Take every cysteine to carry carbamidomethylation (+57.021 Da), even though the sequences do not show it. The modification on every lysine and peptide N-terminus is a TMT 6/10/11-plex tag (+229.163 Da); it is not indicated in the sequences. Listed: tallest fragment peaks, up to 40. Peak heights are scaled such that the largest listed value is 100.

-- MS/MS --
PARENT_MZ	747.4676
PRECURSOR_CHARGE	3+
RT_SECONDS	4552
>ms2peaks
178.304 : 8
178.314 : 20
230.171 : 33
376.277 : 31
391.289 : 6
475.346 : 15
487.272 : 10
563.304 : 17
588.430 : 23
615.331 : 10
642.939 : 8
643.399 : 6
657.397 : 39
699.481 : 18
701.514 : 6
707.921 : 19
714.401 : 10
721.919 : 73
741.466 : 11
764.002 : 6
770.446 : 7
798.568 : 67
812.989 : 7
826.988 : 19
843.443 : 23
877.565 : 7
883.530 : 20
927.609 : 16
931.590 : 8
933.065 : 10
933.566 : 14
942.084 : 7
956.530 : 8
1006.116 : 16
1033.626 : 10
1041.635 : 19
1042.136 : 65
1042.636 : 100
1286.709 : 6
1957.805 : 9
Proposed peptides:
#1 GAEQVELKEPILVK (99%)
Molecular formula: C94[13C]12H181N20[15N]3O28; Mass error: +2.2 ppm; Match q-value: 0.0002
Interpreted peaks: 230.171 is tag ion | 376.277 is y1 | 475.346 is y2 | 487.272 is b3 | 588.430 is y3 | 615.331 is b4 | 642.939 is y7^2 | 657.397 is b8^2 | 699.481 is y8^2 | 701.514 is y4 | 714.401 is b5 | 721.919 is b9^2 | 741.466 is prec-H2O^3 | 764.002 is y9^2 | 770.446 is b10^2 | 798.568 is y5 | 826.988 is b11^2 | 843.443 is b6 | 877.565 is y11^2 | 883.530 is b12^2 | 927.609 is y6 | 933.065 is b13^2 | 933.566 is y12-NH3^2 | 942.084 is y12^2 | 956.530 is b7

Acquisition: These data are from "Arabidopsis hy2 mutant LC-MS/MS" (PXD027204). This sample is of Arabidopsis thaliana origin. Recorded for this sample: strain: Col-4; material: seedlings; genotype: wild type; medium: half-strength Murashige and Skoog, 1% sucrose, agar; fraction: 5. The protein sample was treated with trypsin for digestion. Run on Orbitrap Fusion Lumos, fragmented with HCD.